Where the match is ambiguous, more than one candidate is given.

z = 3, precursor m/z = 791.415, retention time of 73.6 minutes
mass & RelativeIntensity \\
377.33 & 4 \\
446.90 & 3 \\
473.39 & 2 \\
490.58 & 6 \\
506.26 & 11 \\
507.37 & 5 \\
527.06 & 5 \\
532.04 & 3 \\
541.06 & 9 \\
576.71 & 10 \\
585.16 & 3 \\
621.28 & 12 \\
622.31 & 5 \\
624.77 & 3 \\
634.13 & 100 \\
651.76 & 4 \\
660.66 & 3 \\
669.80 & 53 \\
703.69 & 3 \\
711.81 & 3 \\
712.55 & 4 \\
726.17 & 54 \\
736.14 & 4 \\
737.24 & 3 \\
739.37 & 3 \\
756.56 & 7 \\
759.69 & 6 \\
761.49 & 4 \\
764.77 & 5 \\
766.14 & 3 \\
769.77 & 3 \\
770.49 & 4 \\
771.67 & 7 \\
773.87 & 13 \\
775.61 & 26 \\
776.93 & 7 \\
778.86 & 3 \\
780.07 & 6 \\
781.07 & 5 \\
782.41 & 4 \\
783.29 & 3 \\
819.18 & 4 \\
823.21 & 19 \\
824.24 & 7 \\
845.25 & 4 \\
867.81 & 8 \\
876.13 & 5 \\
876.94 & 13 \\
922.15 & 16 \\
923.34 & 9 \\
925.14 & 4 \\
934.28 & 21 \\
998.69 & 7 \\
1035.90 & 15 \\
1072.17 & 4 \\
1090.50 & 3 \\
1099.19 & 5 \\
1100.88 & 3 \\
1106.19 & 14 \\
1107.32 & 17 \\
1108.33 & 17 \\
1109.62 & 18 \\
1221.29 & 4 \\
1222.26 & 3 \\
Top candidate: [+229.1629]-TK[+229.1629]FGSTADALVSDDETTR
Match confidence: 99%
PTMs: a TMT 6/10/11-plex tag on the N-terminus and a TMT 6/10/11-plex tag on K2
Monoisotopic mass: 2371.2273 Da
Backbone bonds with an ion: 10 of 17
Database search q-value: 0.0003
Protein match: Transport and Golgi organization protein 1 homolog (MIA3, Q5JRA6)
Organism: Homo sapiens
Stretches of unproven order: T1-T6, T16-R18
Matched peaks:
- 506.26: y4
- 621.28: y5
- 736.14: y6
- 823.21: y7
- 922.15: y8
- 541.06: b6²⁺
- 576.71: b7²⁺
- 634.13: b8²⁺
- 669.80: b9²⁺
- 726.17: b10²⁺
- 775.61: b11²⁺
- 876.94: b13²⁺
- 934.28: b14²⁺
- 998.69: b15²⁺
- 507.37: y4+i
- 622.31: y5+i
- 737.24: y6+i
- 824.24: y7+i
- 923.34: y8+i

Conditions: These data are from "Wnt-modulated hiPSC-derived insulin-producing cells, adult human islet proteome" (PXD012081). Organism of origin: Homo sapiens. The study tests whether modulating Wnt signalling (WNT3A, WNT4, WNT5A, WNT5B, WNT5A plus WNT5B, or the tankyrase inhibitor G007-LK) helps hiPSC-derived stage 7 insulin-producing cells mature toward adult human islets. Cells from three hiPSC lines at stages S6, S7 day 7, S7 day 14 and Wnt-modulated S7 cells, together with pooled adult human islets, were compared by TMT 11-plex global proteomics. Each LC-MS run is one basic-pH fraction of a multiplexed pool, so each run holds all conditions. Protease: trypsin. Peptides were fragmented with CID and the spectra were recorded on Orbitrap Fusion. Expect fragment mass errors of up to 0.5 m/z.